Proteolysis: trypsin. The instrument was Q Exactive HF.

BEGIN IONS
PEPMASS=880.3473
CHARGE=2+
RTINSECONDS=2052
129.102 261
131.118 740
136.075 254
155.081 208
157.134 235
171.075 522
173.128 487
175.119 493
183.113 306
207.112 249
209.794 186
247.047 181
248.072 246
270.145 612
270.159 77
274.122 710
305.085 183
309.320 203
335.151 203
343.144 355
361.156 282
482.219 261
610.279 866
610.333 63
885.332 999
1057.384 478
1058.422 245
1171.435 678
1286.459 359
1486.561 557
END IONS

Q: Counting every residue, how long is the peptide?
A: 14 amino acid residues.

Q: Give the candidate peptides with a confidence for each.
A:
1. LC(+57.02)SLDNGDC(+57.02)DQFC(+57.02)R, 0.99

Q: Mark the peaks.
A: y(6) at 885.33 | y(4) at 610.28 | b(2) at 274.12 | y(9) at 1171.44 | y(12) at 1486.56 | y(1) at 175.12 | y(8) at 1057.38 | y(10) at 1286.46 | b(3)-H2O at 343.14 | b(3) at 361.16 | y(3) at 482.22 | int C(+57.02)S at 248.07 | y(2) at 335.15